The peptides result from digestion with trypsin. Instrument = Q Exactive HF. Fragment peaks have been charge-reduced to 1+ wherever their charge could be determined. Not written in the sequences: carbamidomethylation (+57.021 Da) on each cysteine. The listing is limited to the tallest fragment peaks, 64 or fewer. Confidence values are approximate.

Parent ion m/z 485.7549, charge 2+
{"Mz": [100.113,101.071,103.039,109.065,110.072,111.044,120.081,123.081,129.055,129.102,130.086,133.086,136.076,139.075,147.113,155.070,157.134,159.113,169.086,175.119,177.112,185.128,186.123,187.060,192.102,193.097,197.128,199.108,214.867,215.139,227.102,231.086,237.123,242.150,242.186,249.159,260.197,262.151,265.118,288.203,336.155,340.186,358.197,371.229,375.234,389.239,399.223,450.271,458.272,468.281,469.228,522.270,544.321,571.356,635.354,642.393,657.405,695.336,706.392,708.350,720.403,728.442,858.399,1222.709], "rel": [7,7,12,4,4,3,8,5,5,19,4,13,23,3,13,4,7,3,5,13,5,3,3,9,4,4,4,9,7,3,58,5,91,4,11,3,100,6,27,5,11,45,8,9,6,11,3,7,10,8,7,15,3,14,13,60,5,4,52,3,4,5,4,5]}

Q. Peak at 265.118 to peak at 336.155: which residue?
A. Gap of 71.037 observed, consistent with residue mass 71.037 for alanine (A).

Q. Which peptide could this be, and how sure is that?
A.
- TYAIM[Oxidation]ISR (confidence 0.99)

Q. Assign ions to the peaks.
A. 136.076 [imm(Y)], 175.119 [y1], 237.123 [a2], 262.151 [y2], 265.118 [b2], 336.155 [b3], 375.234 [y3], 458.272 [y4-CH4SO], 522.270 [y4], 571.356 [y5-CH4SO], 635.354 [y5], 642.393 [y6-CH4SO], 706.392 [y6]

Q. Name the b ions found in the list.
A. b2 and b3.

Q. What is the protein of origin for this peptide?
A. Secernin-1 (SCRN1, Q12765), residues 65 to 72.

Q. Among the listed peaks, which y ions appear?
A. y1, y2, y3, y4, y5 and y6.